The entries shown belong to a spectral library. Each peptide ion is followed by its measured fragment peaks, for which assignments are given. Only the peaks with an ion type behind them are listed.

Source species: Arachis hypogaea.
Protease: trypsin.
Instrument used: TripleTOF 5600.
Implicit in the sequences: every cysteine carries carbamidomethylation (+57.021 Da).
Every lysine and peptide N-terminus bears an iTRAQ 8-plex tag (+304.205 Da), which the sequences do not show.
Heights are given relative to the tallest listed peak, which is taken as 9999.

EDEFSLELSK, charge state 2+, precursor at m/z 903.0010
<peaks>
305.212 / 5771 <tag ion>
434.259 / 4219 <b1>
538.350 / 5461 <y2>
549.290 / 9999 <b2>
651.431 / 5329 <y3>
780.465 / 3462 <y4>
893.990 / 6213 <precursor-H2O++>
894.430 / 3443 <b5-H2O>
912.413 / 7642 <b5>
980.588 / 3423 <y6>
1025.510 / 4558 <b6>
1267.638 / 5358 <b8>
1336.653 / 3531 <b9-H2O>
</peaks>
Confidence in the match: almost certain, 99%